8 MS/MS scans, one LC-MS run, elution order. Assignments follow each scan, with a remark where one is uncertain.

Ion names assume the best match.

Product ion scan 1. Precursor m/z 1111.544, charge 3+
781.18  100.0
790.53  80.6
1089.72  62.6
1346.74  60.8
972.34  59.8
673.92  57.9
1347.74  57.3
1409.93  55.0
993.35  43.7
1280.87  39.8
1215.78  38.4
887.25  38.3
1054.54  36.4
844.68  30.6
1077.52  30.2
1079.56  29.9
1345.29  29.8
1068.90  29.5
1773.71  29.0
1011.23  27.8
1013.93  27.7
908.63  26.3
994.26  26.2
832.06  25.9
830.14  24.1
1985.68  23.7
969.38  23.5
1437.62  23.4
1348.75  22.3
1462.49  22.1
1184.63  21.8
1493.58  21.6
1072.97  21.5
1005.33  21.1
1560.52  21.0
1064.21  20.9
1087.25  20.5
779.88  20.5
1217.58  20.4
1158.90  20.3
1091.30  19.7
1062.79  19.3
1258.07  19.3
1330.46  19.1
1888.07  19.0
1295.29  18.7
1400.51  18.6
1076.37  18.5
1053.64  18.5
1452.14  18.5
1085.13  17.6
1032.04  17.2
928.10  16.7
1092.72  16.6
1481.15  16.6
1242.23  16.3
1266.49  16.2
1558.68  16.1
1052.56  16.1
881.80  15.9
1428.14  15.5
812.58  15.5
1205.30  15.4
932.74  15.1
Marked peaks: 673.92 y11^2, 779.88 y13^2, 887.25 b15^2, 972.34 y16^2, 993.35 b17^2, 1068.90 y26^3, 1089.72 b19-H2O^2, 1215.78 y20^2, 1346.74 y11, 1347.74 y11 iso1, 1462.49 b25^2, 1558.68 y13, 1773.71 b15, 1985.68 b17
Proposed peptide: AGEQEEEEEEVEEKKPDPLHQLVLHFSR via the M+1 peak
Reliability: 0.55
Precursor neutral mass: 3331.610 Da (M+1 peak)

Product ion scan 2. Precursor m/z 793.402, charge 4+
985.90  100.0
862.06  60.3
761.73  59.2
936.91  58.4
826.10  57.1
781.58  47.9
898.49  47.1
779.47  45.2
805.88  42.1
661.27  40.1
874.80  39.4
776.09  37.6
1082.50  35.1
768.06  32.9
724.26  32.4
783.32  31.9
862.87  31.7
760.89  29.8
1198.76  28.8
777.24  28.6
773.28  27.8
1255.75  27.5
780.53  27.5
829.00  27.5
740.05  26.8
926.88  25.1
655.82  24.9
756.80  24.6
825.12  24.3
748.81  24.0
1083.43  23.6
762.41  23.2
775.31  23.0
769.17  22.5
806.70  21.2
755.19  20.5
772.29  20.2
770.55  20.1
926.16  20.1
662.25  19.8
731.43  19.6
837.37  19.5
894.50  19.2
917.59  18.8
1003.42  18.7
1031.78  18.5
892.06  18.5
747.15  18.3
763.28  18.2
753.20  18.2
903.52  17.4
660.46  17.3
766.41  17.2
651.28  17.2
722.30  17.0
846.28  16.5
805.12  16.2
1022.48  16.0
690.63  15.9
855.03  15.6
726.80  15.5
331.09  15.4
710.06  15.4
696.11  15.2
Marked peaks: 655.82 y17^3, 660.46 b12^2, 661.27 y5, 662.25 y5 iso1, 696.11 b6, 724.26 b13^2, 755.19 y20^3, 775.31 b7-H2O, 776.09 b21^3, 805.88 y14^2, 826.10 y22^3, 874.80 y23^3, 898.49 y24^3, 926.88 y16^2, 936.91 y25^3, 985.90 y26^3, 1255.75 b23^2
Proposed peptide: TNFDAFPDKVAIQLN[+0.9840]DTHPSLAIPELM[+15.9949]R
Reliability: 0.40
Precursor neutral mass: 3169.579 Da

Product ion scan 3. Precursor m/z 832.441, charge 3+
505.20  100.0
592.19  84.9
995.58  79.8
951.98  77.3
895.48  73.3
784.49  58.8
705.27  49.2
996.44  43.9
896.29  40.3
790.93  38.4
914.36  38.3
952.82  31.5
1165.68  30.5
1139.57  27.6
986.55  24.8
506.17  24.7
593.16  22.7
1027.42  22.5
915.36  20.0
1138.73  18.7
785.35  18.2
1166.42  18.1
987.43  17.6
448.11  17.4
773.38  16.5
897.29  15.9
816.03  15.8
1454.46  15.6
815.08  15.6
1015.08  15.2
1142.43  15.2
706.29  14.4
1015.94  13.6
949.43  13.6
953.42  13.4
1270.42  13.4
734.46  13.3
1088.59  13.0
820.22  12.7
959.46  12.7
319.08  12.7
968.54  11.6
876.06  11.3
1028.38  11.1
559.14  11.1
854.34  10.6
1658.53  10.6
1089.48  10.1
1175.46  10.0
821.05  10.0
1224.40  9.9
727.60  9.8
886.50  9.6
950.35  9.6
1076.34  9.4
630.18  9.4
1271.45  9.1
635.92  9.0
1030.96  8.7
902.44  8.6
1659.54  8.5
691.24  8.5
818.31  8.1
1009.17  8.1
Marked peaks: 505.20 y5, 506.17 y5 iso1, 691.24 y7, 854.34 y8, 902.44 b16^2, 949.43 y9-H2O, 950.35 y9-H2O iso1, 995.58 b18^2, 1030.96 b19^2, 1165.68 b22-H2O^2
Proposed peptide: VILPVSVDEYQVGQLYSVAEASK via the M+1 peak
Reliability: 0.30
Precursor neutral mass: 2494.301 Da (M+1 peak)

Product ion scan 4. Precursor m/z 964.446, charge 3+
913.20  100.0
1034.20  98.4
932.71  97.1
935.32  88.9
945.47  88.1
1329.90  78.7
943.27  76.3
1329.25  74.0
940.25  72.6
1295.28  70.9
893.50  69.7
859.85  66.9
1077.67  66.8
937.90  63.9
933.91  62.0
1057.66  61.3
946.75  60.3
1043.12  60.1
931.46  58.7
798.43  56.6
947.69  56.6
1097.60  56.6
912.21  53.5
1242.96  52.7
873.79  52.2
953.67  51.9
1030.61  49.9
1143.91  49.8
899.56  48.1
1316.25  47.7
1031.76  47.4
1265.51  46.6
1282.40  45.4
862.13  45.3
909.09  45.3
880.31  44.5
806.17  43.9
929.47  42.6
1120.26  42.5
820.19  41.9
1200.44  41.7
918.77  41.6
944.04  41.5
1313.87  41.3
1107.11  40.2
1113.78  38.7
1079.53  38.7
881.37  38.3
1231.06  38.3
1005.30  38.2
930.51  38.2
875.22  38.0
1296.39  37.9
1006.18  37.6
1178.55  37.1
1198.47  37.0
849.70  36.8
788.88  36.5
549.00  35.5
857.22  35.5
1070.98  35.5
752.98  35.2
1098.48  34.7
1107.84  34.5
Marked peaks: 549.00 y5, 798.43 b12^2, 806.17 y7, 935.32 y8, 943.27 y15^2, 1005.30 b8, 1034.20 y9, 1043.12 b16^2, 1107.11 b17^2, 1295.28 y11, 1296.39 y11 iso1
Proposed peptide: IM[+15.9949]KPQDFEYIWQNFVEQEEGESK via the M+1 peak
Reliability: 0.80
Precursor neutral mass: 2890.316 Da (M+1 peak)

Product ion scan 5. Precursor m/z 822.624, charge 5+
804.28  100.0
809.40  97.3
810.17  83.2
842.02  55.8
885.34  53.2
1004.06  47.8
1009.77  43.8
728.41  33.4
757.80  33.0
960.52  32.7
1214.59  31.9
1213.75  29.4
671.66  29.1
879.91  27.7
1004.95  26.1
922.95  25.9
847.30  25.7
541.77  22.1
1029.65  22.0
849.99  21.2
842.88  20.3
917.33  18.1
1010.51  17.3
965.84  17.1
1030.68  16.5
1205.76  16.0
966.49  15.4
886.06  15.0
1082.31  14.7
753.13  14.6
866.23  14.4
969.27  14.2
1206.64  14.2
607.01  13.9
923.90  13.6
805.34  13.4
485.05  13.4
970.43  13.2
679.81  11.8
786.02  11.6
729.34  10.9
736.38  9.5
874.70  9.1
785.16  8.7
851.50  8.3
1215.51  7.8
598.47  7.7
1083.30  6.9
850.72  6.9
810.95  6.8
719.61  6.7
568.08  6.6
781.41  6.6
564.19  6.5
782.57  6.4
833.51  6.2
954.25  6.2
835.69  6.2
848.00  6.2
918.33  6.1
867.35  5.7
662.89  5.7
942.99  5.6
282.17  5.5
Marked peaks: 541.77 b10^2, 568.08 b5, 728.41 b13^2 or y6-NH3, 809.40 y21^3, 842.02 b15^2, 847.30 y22^3, 885.34 y23^3, 922.95 y24^3, 969.27 b9 or b18^2, 1009.77 y26^3, 1029.65 y17^2, 1082.31 b10, 1083.30 b10 iso1, 1213.75 y21^2
Proposed peptide: HLEGMSDQAIMELNLPTGIPIVYELDQNLKPTKPM[+15.9949]R via the M+1 peak
Reliability: 0.45
Precursor neutral mass: 4108.084 Da (M+1 peak)

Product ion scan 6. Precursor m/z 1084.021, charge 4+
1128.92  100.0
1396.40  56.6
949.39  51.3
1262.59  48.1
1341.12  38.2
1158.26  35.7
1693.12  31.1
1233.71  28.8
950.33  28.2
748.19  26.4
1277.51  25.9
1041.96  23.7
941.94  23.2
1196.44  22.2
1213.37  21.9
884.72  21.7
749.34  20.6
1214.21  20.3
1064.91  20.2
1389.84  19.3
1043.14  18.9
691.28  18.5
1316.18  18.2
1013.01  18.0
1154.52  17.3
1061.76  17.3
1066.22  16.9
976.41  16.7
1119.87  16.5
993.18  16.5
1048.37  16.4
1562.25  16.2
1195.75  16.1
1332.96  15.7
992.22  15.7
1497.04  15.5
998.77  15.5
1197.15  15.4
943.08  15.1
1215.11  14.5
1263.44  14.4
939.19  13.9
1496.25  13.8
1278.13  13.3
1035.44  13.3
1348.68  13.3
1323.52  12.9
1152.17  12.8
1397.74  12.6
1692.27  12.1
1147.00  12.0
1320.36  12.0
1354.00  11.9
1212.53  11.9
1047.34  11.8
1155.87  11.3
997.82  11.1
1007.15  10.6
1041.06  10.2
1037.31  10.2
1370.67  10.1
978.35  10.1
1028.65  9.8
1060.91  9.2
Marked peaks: 691.28 y6, 748.19 y7, 939.19 b18^2, 949.39 b9, 950.33 b9 iso1, 976.41 y9, 1047.34 y10, 1060.91 b20^2, 1128.92 y31^3, 1158.26 b32^3, 1195.75 b33^3, 1212.53 b23^2, 1233.71 b35^3, 1323.52 y12-H2O, 1341.12 b25^2, 1396.40 b39^3, 1496.25 b28^2, 1692.27 y31^2
Proposed peptide: HSNALVDVLPPEADSSIMMLTSDQKPDVMYADIGGMDIQK via the M+1 peak
Reliability: 0.85
Modified residues: none; Precursor neutral mass: 4332.055 Da (M+1 peak)

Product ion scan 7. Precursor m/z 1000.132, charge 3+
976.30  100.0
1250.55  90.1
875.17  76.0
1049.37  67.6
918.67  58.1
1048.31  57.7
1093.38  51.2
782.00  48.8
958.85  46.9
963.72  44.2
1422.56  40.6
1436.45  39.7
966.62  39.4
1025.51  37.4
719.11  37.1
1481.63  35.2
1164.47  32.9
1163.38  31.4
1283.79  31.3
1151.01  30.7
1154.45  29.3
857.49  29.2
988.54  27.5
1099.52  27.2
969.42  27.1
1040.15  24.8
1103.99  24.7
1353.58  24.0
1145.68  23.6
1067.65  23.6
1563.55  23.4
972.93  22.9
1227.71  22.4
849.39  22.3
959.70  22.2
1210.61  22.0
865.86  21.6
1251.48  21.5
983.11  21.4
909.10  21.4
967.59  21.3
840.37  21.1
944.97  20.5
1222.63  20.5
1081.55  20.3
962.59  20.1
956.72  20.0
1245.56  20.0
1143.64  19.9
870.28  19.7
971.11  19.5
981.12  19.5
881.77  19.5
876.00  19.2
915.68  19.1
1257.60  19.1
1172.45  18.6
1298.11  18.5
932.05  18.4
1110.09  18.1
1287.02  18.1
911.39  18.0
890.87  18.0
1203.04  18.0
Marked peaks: 782.00 b14^2, 865.86 b15-H2O^2, 875.17 b15^2, 918.67 b16^2, 969.42 b9-H2O, 976.30 b17^2, 1048.31 y9, 1145.68 b20^2, 1163.38 y10, 1203.04 b21^2, 1250.55 y11, 1251.48 y11 iso1, 1436.45 y12
Proposed peptide: FKEPPAYGPMCDILWSDPLEDFGNEK
Reliability: 0.85
Modified residues: none; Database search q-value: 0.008; Precursor neutral mass: 2997.374 Da

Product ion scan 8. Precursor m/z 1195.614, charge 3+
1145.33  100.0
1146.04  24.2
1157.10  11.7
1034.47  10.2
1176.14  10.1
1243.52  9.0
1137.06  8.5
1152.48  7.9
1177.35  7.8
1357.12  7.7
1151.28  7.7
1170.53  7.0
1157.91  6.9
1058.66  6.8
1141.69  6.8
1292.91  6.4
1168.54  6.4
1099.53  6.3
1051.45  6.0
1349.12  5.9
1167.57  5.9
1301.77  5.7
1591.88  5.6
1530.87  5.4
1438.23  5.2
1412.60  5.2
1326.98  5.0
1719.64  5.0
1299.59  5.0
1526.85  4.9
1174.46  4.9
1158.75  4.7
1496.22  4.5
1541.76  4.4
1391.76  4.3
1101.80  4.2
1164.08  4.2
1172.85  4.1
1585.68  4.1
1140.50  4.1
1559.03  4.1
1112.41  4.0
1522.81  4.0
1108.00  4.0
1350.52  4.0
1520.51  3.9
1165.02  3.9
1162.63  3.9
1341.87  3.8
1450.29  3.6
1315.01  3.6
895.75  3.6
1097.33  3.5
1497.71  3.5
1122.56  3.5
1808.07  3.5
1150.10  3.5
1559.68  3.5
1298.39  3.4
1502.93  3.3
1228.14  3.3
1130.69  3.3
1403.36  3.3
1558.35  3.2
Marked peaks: 1058.66 y19^2, 1099.53 b11, 1243.52 y23^2, 1299.59 y11, 1530.87 y28^2
Proposed peptide: LPSGIGC[+57.0215]STILSPEGSAQFAAQIFGLNN[+0.9840]HLVWAK
Reliability: 0.40
Alternatives: LPSGIGC[+57.0215]STILSPEGSAQFAAQIFGLN[+0.9840]NHLVWAK, probability 0.35
Precursor neutral mass: 3583.820 Da

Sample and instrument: Digestion was done with trypsin. Tandem mass spectra were obtained by CID. Fragments were measured at unit resolution, so match them within 0.5 m/z.